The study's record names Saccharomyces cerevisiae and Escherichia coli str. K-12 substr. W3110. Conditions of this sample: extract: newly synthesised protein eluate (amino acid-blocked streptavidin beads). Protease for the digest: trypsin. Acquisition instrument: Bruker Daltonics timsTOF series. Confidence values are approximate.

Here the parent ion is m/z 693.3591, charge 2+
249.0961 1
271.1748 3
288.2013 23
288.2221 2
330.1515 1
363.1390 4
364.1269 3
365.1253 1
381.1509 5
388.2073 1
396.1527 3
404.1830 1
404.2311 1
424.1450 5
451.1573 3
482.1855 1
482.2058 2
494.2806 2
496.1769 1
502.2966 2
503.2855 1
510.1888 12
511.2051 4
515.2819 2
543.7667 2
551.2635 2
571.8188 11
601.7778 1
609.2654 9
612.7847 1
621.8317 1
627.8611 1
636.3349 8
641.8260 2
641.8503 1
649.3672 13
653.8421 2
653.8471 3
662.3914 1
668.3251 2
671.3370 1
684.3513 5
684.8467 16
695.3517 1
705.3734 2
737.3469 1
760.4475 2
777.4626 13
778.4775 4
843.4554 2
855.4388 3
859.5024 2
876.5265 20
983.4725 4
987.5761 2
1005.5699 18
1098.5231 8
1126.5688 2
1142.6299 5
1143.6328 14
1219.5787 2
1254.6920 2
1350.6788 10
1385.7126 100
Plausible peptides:
  NEHEVKFVDLR (0.99)
Monoisotopic mass: 1384.7099 Da | Bonds covered: 8 of 10 | Taxon: Escherichia coli | Observed mass: 1384.704 Da | Peptide ends: one end was not made by the enzyme | Residues whose order the peaks leave open: V8-D9, L10-R11
Assigned peaks: precursor (1385.7126), y2 (288.2013), y7 (876.5265), y8 (1005.5699), precursor-NH3++ (684.8467), y5 (649.3672), y6 (777.4626), b4 (510.1888), y9++ (571.8188), b5 (609.2654), y10++ (636.3349), b9 (1098.5231), precursor-H2O++ (684.3513), y9 (1142.6299), b3 (381.1509), b3-H2O (363.1390), b3-NH3 (364.1269), y2-NH3 (271.1748), int. EHE (396.1527), y7-NH3 (859.5024), y8-H2O (987.5761), y6-NH3 (760.4475), y4 (502.2966), y8-H2O++ (494.2806), y8++ (503.2855), b6 (737.3469)